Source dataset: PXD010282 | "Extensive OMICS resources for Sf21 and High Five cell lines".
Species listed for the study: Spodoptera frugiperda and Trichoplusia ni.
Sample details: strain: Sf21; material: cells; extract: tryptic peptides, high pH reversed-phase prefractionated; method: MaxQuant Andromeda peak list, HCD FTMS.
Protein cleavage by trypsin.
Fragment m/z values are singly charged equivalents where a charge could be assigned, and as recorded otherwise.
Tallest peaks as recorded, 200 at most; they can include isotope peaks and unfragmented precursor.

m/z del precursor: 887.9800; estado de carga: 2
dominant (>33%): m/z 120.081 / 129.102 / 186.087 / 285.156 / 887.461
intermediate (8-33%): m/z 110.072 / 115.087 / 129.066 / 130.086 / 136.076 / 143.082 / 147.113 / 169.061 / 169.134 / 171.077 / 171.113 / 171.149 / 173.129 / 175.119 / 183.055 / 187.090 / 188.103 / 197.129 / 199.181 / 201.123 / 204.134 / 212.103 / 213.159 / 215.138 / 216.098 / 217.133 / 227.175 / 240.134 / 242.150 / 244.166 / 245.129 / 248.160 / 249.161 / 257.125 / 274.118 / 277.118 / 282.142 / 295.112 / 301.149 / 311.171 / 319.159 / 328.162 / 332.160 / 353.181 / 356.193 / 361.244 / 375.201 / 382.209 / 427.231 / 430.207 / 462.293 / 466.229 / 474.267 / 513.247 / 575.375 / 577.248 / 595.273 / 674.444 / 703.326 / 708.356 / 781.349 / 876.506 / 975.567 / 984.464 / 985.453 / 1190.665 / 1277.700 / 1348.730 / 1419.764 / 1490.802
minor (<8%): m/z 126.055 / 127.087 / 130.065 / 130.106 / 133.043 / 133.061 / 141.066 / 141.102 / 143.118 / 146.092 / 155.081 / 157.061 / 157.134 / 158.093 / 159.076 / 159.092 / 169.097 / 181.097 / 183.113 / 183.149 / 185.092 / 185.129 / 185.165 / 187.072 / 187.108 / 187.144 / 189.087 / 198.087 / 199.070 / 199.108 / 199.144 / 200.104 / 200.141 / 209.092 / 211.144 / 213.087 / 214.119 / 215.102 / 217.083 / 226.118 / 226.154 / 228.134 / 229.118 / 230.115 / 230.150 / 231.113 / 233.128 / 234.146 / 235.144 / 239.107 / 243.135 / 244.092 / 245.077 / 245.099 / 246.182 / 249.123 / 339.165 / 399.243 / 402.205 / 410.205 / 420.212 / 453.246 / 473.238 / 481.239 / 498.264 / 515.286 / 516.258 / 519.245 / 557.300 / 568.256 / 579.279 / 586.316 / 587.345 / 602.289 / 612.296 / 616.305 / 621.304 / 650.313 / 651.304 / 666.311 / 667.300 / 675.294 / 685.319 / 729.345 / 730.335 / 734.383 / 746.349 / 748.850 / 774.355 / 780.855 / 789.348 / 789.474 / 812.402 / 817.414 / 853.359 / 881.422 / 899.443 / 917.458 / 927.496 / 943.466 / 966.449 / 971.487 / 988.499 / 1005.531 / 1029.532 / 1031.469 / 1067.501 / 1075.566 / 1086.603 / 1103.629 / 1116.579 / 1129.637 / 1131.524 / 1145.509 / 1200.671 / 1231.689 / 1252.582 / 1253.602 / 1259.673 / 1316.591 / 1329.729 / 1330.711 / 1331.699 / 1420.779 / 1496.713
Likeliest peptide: GQVAAASSQVSDVLTLTK
Match confidence: 99%
Monoisotopic mass: 1773.9472 Da | Backbone bonds with an ion: 16 of 17 | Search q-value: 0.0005
Assignments: 147.113 = y1, 248.160 = y2, 361.244 = y3, 462.293 = y4, 575.375 = y5, 674.444 = y6, 789.474 = y7, 876.506 = y8, 975.567 = y9, 1103.629 = y10, 1190.665 = y11, 1277.700 = y12, 1348.730 = y13, 1419.764 = y14, 1490.802 = y15, 186.087 = b2, 285.156 = b3, 356.193 = b4, 427.231 = b5, 498.264 = b6, 129.102 = y1-H2O, 130.086 = y1-NH3, 230.150 = y2-H2O, 1086.603 = y10-NH3, 1259.673 = y12-H2O, 1330.711 = y13-H2O, 169.061 = b2-NH3, 339.165 = b4-NH3, 410.205 = b5-NH3, 481.239 = b6-NH3, 158.093 = a2, 212.103 = int AAS-H2O, 214.119 = int AAA, 230.115 = int AAS, 242.150 = int VAA, 301.149 = int AAAS, 130.106 = y1-H2O iso1, 187.090 = b2 iso1, 1420.779 = y14 iso1